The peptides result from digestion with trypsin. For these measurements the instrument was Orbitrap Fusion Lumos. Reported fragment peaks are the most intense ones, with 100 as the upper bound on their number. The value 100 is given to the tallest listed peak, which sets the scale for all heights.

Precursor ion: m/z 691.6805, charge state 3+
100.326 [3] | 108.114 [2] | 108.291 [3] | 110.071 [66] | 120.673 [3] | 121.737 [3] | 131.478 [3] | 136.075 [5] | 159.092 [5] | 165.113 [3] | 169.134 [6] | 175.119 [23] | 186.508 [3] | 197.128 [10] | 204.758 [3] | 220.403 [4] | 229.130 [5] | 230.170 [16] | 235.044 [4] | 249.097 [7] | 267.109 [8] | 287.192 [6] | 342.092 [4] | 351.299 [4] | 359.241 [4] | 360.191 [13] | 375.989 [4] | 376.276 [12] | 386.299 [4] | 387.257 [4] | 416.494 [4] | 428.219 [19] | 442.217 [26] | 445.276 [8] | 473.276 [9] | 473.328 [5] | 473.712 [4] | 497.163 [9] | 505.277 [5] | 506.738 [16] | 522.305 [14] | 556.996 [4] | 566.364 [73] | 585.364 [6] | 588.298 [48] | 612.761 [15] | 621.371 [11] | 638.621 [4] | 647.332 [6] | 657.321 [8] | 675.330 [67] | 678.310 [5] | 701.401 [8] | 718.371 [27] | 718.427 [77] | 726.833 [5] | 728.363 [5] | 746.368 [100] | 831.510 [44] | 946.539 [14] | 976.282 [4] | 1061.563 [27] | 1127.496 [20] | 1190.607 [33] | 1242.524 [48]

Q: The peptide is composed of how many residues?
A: It contains 16 residues.

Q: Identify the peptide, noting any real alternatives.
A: (+229.16)-GWDSAHEDDLPVYLAR
Estimated confidence: firm, 99%
Alternatives: none found

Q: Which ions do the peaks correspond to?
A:
ion	m/z
y1 +R	175.119
y3 +LA	359.241
y4 +Y	522.305
y5 +V	621.371
y6 +P	718.427
y7 +L	831.510
y8 +D	946.539
y9 +D	1061.563
y10 +E	1190.607
b1 +(+229.16)-G	287.192
b2 +W	473.276
b3 +D	588.298
b4 +S	675.330
b5 +A	746.368
b6(2+) +H	442.217
b7(2+) +E	506.738
b8 +D	1127.496
b9 +D	1242.524
b10(2+) +L	678.310
b11(2+) +P	726.833
y2-NH3	229.130
y4-NH3	505.277
y6-NH3	701.401
b4-H2O	657.321
b5-H2O	728.363
b9-H2O(2+)	612.761
a2	445.276
a4	647.332
a5	718.371
int PV-CO	169.134
int PV	197.128
int HE-H2O	249.097
int HE	267.109
int PVY	360.191
int HEDD	497.163
Imm-H	110.071
Imm-Y	136.075
Imm-W	159.092
cleaved tag	230.170

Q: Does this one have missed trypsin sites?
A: No missed cleavages.

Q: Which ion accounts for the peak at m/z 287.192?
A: You are looking at b1 at m/z 287.192, which corresponds to the first residue (G), charge 1+.

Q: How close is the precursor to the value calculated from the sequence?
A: Compared with the calculated m/z (691.6795), the error amounts to +1.5 ppm.